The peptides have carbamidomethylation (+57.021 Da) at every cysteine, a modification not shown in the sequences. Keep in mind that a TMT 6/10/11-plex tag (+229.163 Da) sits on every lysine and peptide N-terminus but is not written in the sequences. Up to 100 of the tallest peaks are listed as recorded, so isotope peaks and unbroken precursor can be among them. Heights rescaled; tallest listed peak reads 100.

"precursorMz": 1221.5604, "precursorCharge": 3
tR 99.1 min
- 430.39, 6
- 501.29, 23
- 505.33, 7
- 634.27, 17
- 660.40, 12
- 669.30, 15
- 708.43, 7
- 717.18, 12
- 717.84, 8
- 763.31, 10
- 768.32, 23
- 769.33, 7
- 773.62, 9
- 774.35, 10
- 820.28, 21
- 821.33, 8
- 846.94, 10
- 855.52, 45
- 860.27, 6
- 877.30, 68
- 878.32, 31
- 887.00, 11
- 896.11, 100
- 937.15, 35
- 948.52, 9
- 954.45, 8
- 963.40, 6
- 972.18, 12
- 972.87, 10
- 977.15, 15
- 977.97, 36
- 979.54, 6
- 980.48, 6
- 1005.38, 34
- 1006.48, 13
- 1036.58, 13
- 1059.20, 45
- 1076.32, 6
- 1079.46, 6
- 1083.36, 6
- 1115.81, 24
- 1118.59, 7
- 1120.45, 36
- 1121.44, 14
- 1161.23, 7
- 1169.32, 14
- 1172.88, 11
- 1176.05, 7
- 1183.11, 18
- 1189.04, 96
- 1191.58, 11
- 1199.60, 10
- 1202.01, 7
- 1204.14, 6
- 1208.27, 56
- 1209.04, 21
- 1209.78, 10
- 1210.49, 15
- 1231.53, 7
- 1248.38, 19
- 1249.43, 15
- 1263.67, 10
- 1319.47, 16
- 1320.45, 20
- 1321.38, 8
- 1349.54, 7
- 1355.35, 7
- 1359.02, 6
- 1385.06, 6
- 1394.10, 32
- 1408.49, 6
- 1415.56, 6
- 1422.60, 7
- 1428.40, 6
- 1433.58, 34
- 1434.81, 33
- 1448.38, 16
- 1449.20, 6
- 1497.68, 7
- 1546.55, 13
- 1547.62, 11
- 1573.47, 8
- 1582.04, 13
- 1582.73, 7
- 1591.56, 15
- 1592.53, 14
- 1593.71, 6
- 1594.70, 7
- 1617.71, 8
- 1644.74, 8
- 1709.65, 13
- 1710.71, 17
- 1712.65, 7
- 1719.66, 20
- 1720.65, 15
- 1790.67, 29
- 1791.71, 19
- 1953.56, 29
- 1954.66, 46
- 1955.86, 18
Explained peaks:
b3 501.29
y2 505.33
y3 634.27
y11 2+ 660.40
b5 669.30
y12 2+ 717.18
y4 763.31
b6 768.32
b6 13C 769.33
y5 820.28
y5 13C 821.33
y14 2+ 855.52
y6 877.30
y6 13C 878.32
b15-H2O 2+ 887.00
b15 2+ 896.11
y15 2+ 937.15
b8 954.45
y16-H2O 2+ 963.40
y16 2+ 972.18
y8 1005.38
y8 13C 1006.48
y17 2+ 1036.58
b17 2+ 1059.20
b9 1083.36
b18 2+ 1115.81
y9 1120.45
y9 13C 1121.44
b19 2+ 1172.88
b20 2+ 1208.27
y10-NH3 1231.53
y10 1248.38
y10 13C 1249.43
y11 1319.47
b22-H2O 2+ 1320.45
b24 2+ 1394.10
y12-H2O 1415.56
b12 1428.40
y12 1433.58
y24 2+ 1448.38
y25 2+ 1497.68
y13 1546.55
y13 13C 1547.62
y27 2+ 1582.04
b13 1591.56
b13 13C 1592.53
y14 1709.65
y14 13C 1710.71
b14 1719.66
b14 13C 1720.65
b15 1790.67
b15 13C 1791.71
Hits: {"EAAPAVGEEDDDYQAYYLNAQDGAGGEEEK": 0.99}
Modified residues: only the fixed ones; Elemental formula: C151[13C]8H234N36[15N]2O61; Calculated monoisotopic mass: 3661.6586 Da; Error: +0.2 ppm; Backbone bonds with an ion: 21 of 29; Protein: Zinc finger SWIM domain-containing protein 8 (Zswim8, Q3UHH1); Location: 714-743; Protein's organism: Mus musculus; Precursor neutral mass: 3661.659 Da

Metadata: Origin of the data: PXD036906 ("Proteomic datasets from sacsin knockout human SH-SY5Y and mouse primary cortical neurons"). The origin of the sample is Mus musculus. Protein digestion was performed with trypsin. Ion dissociation was performed by CID. Low-resolution MS/MS; allow 0.5 m/z on fragment masses.